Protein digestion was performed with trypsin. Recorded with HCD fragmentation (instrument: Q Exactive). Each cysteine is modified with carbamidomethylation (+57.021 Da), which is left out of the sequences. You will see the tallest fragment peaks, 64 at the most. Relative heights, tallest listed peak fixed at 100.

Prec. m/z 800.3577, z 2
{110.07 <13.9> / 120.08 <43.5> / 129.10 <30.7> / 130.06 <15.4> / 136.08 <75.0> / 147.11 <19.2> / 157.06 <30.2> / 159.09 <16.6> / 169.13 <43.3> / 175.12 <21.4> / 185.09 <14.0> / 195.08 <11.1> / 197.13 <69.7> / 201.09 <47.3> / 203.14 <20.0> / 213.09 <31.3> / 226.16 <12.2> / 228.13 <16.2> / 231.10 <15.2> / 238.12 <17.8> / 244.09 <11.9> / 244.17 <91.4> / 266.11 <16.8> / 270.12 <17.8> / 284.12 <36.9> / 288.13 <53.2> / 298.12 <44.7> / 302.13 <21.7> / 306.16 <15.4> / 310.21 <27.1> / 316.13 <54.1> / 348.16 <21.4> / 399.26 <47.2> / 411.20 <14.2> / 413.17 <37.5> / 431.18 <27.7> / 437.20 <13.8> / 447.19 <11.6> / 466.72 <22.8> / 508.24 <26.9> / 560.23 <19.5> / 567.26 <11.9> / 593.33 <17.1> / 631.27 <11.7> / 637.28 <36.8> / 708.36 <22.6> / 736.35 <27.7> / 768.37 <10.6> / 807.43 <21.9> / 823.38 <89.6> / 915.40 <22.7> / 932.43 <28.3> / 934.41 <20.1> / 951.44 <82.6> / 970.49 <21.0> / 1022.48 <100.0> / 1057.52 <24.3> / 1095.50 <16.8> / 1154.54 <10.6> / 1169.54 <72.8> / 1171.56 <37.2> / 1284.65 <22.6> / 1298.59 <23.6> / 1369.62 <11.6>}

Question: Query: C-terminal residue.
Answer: R, arginine.

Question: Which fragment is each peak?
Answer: {"y1": 175.12, "y2": 306.16, "y3": 437.20, "y4": 508.24, "y5": 637.28, "y6": 736.35, "y7": 823.38, "y8": 951.44, "y9": 1022.48, "y10": 1169.54, "y11": 1298.59, "y12": 1369.62, "b2": 231.10, "b3": 302.13, "y8-NH3": 934.41, "b2-H2O": 213.09, "b3-H2O": 284.12, "b4-H2O": 413.17, "b5-H2O": 560.23, "b6-H2O": 631.27, "internal AE": 201.09, "internal AEF": 348.16, "immonium F": 120.08}

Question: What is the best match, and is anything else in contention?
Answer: ETAEFAQSVEAMMR (99%)